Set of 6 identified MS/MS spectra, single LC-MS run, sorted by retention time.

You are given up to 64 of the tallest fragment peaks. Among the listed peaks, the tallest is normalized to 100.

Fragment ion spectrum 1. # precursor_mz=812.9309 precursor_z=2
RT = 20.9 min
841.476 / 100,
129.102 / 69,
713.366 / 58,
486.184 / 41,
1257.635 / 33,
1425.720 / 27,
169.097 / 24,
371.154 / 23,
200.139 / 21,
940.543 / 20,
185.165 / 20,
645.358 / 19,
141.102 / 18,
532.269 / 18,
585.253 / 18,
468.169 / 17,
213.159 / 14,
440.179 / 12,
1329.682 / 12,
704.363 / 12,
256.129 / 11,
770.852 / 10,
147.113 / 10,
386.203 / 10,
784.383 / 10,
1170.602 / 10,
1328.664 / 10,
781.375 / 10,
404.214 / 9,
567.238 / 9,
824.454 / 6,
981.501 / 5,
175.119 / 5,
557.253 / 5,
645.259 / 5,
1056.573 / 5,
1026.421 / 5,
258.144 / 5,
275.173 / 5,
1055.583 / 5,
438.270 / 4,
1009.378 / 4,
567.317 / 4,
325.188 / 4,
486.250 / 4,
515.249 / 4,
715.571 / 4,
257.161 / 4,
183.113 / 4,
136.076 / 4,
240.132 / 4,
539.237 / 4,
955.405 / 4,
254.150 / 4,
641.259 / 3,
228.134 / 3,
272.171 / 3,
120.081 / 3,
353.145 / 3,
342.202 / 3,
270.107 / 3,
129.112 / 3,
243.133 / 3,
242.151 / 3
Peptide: AKPASDDVPVLQEQK, 99%
Molecular formula: C70H117N19O25; Theoretical neutral mass: 1623.8468 Da; Explained intensity: 80%; Bonds covered: 12 of 14
Explained peaks:
y1 147.113
y2 275.173
y3 404.214
y4 532.269
y5 645.358
y7 841.476
y8 940.543
y9 1055.583
y10 1170.602
y11 1257.635
y12 1328.664
y13 1425.720
y13++ 713.366
b2 200.139
b8 784.383
y1-H2O 129.102
y2-H2O 257.161
y2-NH3 258.144
y3-H2O 386.203
y4-NH3 515.249
y7-NH3 824.454
y13-H2O++ 704.363
b2-NH3 183.113
int(PA-CO) 141.102
int(PA) 169.097
int(VL-CO) 185.165
int(VL) 213.159
int(LQ) 242.151
int(PAS) 256.129
int(PASD) 371.154
int(PVLQ) 438.270
int(PASDD) 486.184
int(PVLQE) 567.317
int(PASDDV) 585.253

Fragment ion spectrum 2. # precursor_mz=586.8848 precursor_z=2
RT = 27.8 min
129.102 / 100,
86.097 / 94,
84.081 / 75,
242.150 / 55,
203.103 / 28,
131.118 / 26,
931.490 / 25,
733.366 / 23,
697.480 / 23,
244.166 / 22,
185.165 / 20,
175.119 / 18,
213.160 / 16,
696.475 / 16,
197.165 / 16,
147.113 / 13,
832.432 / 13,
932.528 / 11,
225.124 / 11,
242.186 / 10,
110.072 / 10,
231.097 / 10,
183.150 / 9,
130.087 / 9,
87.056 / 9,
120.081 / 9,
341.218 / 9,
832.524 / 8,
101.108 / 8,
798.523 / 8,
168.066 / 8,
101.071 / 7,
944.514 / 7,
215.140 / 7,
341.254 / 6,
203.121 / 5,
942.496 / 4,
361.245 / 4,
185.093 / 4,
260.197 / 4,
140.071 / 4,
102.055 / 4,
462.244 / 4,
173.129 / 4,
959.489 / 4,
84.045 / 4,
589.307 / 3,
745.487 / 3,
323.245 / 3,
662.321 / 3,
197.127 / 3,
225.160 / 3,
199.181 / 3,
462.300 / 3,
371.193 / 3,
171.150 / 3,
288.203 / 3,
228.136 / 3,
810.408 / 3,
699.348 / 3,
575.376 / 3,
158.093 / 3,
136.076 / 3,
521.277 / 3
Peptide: KIISGVLTTLK, 85%; alternatively none of these, 15%
Molecular formula: C54H101N13O15; Theoretical neutral mass: 1171.7540 Da; Explained intensity: 39%; Bonds covered: 5 of 10
Explained peaks:
y1 147.113
y2 260.197
y3 361.245
y5 575.376
b2 242.186
y1-H2O 129.102
y1-NH3 130.087
b2-NH3 225.160
a1 101.108
immonium K-NH3 84.081
immonium L/I 86.097

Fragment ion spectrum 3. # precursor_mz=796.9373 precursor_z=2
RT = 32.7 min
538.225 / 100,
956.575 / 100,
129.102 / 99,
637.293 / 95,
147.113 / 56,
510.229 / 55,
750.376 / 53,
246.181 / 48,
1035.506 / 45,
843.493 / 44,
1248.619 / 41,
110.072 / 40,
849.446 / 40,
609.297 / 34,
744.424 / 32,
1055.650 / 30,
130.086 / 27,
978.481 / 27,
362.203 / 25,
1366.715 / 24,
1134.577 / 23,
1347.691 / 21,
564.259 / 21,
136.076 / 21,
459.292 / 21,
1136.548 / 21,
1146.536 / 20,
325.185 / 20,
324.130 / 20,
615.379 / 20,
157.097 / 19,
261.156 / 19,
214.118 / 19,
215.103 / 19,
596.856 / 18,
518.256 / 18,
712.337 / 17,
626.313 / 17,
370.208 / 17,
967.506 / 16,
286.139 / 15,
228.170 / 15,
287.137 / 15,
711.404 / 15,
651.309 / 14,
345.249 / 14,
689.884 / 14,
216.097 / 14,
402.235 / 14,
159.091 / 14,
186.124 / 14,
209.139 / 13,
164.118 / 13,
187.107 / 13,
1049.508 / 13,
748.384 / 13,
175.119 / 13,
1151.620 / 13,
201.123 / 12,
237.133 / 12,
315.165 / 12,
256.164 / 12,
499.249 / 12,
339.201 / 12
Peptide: VDADHVLVEGVNVVK, 99%
Molecular formula: C70H117N19O23; Theoretical neutral mass: 1591.8570 Da; Explained intensity: 75%; Bonds covered: 13 of 14
Explained peaks:
y1 147.113
y2 246.181
y3 345.249
y4 459.292
y6 615.379
y7 744.424
y8 843.493
y9 956.575
y10 1055.650
y11++ 596.856
y13++ 689.884
b2 215.103
b3 286.139
b5 538.225
b6 637.293
b7 750.376
b8 849.446
b9 978.481
b10 1035.506
b10++ 518.256
b11 1134.577
b12 1248.619
b13 1347.691
y1-H2O 129.102
y1-NH3 130.086
y2-H2O 228.170
a2 187.107
a5 510.229
a6 609.297
int(GV) 157.097
int(VN-CO) 186.124
int(HV-CO) 209.139
int(VN) 214.118
int(HV) 237.133
int(ADH) 324.130
int(GVNV) 370.208
immonium H 110.072

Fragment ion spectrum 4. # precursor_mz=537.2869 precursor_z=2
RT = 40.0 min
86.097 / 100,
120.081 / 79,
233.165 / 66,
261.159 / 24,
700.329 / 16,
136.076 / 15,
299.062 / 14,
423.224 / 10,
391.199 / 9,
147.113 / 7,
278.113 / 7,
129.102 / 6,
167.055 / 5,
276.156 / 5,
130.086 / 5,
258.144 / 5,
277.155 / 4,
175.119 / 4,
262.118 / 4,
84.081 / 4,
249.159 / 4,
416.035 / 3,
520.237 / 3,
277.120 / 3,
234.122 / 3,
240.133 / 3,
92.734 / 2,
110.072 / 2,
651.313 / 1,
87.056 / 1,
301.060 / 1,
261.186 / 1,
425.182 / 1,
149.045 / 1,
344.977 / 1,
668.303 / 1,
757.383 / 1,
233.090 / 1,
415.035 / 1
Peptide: LFLYNFEK, 98%
Molecular formula: C54H76N10O13; Theoretical neutral mass: 1072.5593 Da; Explained intensity: 90%; Bonds covered: 5 of 7
Explained peaks:
y1 147.113
y2 276.156
y3 423.224
y5 700.329
b2 261.159
y1-H2O 129.102
y1-NH3 130.086
y2-H2O 258.144
y4-NH3 520.237
a2 233.165
int(NF-CO) 234.122
int(LY-CO) 249.159
int(NF) 262.118
int(FE) 277.120
int(LY) 277.155
int(YN) 278.113
int(LYN) 391.199
int(YNF) 425.182
immonium K-NH3 84.081
immonium L/I 86.097
immonium N 87.056
immonium F 120.081
immonium Y 136.076

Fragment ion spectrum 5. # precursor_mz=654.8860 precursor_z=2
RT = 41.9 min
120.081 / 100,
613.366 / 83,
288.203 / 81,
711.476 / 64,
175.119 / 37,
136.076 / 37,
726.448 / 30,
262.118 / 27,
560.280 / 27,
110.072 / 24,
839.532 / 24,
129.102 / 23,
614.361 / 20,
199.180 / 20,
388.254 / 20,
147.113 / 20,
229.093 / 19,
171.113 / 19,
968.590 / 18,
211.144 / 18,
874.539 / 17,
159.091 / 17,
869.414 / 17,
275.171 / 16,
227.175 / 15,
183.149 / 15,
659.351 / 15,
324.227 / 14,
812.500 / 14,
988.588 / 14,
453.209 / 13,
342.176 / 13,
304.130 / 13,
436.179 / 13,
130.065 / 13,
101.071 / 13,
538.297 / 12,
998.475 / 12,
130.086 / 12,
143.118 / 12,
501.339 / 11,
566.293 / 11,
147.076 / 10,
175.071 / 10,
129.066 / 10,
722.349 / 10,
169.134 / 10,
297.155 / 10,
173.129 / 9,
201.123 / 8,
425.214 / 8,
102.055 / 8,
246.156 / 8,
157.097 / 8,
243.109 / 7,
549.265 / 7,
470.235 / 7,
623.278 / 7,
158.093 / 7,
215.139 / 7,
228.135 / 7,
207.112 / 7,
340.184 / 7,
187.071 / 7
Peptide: LGGNQLIPLDIR, 99%
Molecular formula: C58H101N17O17; Theoretical neutral mass: 1307.7561 Da; Explained intensity: 33%; Bonds covered: 8 of 11
Explained peaks:
y1 175.119
y2 288.203
y5 613.366
y6 726.448
y7 839.532
b2 171.113
b3 228.135
b4 342.176
b5 470.235
y1-NH3 158.093
b5-NH3 453.209
b6-NH3 566.293
a2 143.118
int(GGN) 229.093
int(LIP) 324.227
immonium Q 101.071
Probably co-isolated: SSFNYPLLIGAK/2 at m/z 655.36, with y1 147.113, b2 175.071, y3 275.171, y4 388.254, b4 436.179, y5 501.339, y7 711.476, y8 874.539, y9 988.588

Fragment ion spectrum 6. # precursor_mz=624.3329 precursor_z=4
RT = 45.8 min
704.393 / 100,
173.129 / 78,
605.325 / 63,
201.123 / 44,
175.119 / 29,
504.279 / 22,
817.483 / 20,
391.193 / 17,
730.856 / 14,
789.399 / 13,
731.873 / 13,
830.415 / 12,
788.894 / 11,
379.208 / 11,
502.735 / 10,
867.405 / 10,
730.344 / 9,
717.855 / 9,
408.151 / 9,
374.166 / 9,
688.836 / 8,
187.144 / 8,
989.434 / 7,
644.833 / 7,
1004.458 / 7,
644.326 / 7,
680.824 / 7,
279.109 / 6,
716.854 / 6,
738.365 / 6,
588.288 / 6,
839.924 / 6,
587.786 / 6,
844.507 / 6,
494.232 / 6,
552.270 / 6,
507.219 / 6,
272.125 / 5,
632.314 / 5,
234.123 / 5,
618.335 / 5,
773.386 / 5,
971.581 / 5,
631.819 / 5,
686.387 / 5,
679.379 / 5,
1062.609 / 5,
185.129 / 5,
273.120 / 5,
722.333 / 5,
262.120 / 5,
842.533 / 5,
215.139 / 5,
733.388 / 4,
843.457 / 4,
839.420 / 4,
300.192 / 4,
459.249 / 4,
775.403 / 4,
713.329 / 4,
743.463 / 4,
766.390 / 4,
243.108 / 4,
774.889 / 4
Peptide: TVVDGIAHIHASFNNTIVTITDR, 90%
Molecular formula: C109H176N32O35; Theoretical neutral mass: 2493.2976 Da; Explained intensity: 68%; Bonds covered: 10 of 22
Explained peaks:
y1 175.119
y3 391.193
y4 504.279
y5 605.325
y6 704.393
y7 817.483
b2 201.123
b3 300.192
b14++ 731.873
b15++ 788.894
b16++ 839.420
y2-NH3 273.120
y3-NH3 374.166
y6-H2O 686.387
b8-H2O 775.403
b16-H2O++ 830.415
a2 173.129
int(IA) 185.129
int(TI-CO) 187.144
int(TI) 215.139
int(FN-CO) 234.123
int(FN) 262.120
int(VDG) 272.125
int(GIAH) 379.208
int(AHIH) 459.249
b15++ isotope 789.399
b16++ isotope 839.924

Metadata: Protease for the digest: trypsin. Measured on Q Exactive.